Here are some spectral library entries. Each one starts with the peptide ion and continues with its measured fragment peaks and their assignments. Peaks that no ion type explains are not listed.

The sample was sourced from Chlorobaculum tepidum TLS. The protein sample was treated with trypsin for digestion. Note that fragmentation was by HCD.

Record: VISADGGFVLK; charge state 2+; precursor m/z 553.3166
185.165 80 a2
201.124 2 internal IS
213.160 21 b2
242.187 1 y2-H2O
260.197 7 y2
262.119 2 internal GGF
274.104 1 internal SAD
282.182 3 y5²⁺
300.192 3 b3
359.266 6 y3
361.188 3 internal GGFV
377.146 4 internal DGGF
506.335 2 y4
563.356 2 y5
620.378 16 y6
719.374 2 a8
729.358 3 b8-H2O
735.404 16 y7
747.368 3 b8
806.441 13 y8
875.463 3 y9-H2O
893.473 100 y9
1006.557 7 y10
Estimated probability: 0.99

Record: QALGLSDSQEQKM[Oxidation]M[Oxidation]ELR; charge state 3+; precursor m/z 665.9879
182.092 61 b2-H2O
183.077 17 b2-NH3
200.103 50 b2
240.134 12 internal GLS-H2O
242.150 16 internal ALG
258.145 9 internal GLS
288.203 65 y2
295.177 20 b3-H2O
296.161 86 b3-NH3
298.140 24 internal LSD-H2O
313.187 29 b3
316.151 11 internal LSD
352.198 16 b4-H2O
353.182 65 b4-NH3
417.246 13 y3
418.158 7 internal SDSQ
465.282 15 b5-H2O
500.283 21 y4-CH4SO
564.282 18 y4
624.307 45 y10-CH4SO²⁺
647.319 49 y5-CH4SO
656.306 34 y10²⁺
659.985 38 parent-H2O³⁺
681.820 17 y11-CH4SO²⁺
682.322 19 y11-CH4SO²⁺+i
711.317 26 y5
713.820 15 y11²⁺
725.337 100 y12-CH4SO²⁺
748.330 9 y12-H2O²⁺
754.374 8 b8-H2O
757.334 83 y12²⁺
775.414 32 y6-CH4SO
781.879 22 y13-CH4SO²⁺
810.389 90 y14-CH4SO²⁺
813.877 13 y13²⁺
814.379 19 y13²⁺+i
833.383 7 y14-H2O²⁺
833.880 10 y14-NH3²⁺
839.408 12 y6
842.388 51 y14²⁺
866.931 51 y15-CH4SO²⁺
882.433 15 b9-H2O
898.930 23 y15²⁺
899.432 31 y15²⁺+i
903.471 31 y7-CH4SO
967.473 17 y7
1011.476 17 b10-H2O
1032.515 28 y8-CH4SO
1096.519 14 y8
1139.535 11 b11-H2O
1160.575 13 y9-CH4SO
1247.604 11 y10-CH4SO
1362.632 7 y11-CH4SO
Estimated probability: 0.99

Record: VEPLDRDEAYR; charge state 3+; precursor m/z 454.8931
183.149 11 internal PL-CO
201.124 39 a2
211.144 2 internal PL
229.119 14 b2
321.157 3 y2-NH3
338.183 2 y2
378.857 9 y9³⁺
396.687 1 y6-NH3²⁺
405.199 16 y6²⁺
409.220 8 y3
462.713 15 y7²⁺
482.273 1 internal PLDR
510.739 1 y8-NH3²⁺
519.255 39 y8²⁺
538.262 10 y4
558.777 2 y9-H2O²⁺
559.269 12 y9-NH3²⁺
567.781 100 y9²⁺
597.300 7 internal PLDRD
623.297 5 y10-H2O²⁺
632.302 5 y10²⁺
635.277 1 y5-H2O
653.289 5 y5
726.341 5 internal PLDRDE
907.390 8 y7-NH3
1020.473 5 y8-NH3
Estimated probability: 0.99